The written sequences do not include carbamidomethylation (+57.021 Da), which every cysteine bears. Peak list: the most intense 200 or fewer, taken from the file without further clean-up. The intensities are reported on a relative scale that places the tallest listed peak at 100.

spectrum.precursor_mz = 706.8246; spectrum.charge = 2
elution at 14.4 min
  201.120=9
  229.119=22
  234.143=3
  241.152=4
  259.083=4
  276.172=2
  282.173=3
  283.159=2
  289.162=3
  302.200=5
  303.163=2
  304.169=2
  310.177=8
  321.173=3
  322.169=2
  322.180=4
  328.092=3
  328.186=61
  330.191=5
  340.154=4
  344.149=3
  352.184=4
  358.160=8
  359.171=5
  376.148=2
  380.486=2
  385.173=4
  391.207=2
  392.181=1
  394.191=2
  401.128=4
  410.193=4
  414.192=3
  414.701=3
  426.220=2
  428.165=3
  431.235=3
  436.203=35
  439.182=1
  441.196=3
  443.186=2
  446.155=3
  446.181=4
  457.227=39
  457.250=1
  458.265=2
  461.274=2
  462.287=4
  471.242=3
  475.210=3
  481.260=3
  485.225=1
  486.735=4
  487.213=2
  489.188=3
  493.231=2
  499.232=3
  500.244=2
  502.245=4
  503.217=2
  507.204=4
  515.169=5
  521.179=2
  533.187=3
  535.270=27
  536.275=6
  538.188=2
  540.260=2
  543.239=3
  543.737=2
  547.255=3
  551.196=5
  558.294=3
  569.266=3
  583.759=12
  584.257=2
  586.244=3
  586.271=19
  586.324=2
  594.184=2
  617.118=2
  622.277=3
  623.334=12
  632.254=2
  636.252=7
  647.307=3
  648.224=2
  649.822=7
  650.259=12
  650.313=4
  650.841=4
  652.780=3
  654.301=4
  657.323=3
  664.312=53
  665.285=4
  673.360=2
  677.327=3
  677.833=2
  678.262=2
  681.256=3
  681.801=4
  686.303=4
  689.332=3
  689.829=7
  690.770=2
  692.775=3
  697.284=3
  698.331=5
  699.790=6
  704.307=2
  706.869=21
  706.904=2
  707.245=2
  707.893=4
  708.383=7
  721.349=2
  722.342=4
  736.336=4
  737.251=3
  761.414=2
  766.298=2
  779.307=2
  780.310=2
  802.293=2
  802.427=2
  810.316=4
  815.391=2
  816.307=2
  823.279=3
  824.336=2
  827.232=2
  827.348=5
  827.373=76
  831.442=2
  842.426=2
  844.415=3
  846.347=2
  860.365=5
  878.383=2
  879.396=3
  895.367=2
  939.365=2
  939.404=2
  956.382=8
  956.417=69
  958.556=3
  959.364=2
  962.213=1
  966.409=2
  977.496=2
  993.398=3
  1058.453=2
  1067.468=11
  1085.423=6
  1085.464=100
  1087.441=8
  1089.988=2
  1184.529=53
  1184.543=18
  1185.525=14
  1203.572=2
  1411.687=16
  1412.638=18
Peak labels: [(1085.464, "y9+"), (827.373, "y7+"), (956.417, "y8+"), (328.186, "b3+"), (664.312, "y6+"), (1184.529, "y10+"), (457.227, "b4+"), (436.203, "y4+"), (535.270, "y5+"), (229.119, "b2+"), (586.271, "b5+"), (1412.638, "p+"), (1185.525, "y10+ isotope"), (583.759, "y10-H2O++"), (201.120, "a2+"), (358.160, "internal-VEE"), (310.177, "b3-H2O+"), (536.275, "y5+ isotope"), (551.196, "internal-EEYE"), (860.365, "b7-H2O+"), (507.204, "internal-YEVD"), (234.143, "y2+"), (543.239, "y9++"), (321.173, "y3+"), (414.192, "y7++"), (471.242, "internal-LVEE"), (878.383, "b7+"), (584.257, "y10-H2O++ isotope"), (543.737, "y9++ isotope"), (939.404, "y8-NH3+"), (303.163, "y3-H2O+"), (392.181, "internal-YEV")]
Interpretation: DLVEEYEVDSSK (prob. 99%)
Precursor error: -0.6 ppm | Intensity explained: 59% | Bond coverage: 9 of 11 | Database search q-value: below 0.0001 | Source protein: Uncharacterized protein YMR209C (YMR209C, Q03648) | Protein positions: 418-429 | Organism: Saccharomyces cerevisiae | Observed mass: 1411.635 Da | Order not fixed by the main ion series: D1-L2, S11-K12

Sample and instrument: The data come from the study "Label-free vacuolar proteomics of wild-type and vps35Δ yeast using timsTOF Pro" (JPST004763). This one is from Saccharomyces cerevisiae. Conditions of this sample: strain: BY4741; material: isolated vacuoles; genotype: vps35 deletion; time: stationary phase. Proteins were digested with trypsin. The mass spectrometer used for acquisition was timsTOF Pro.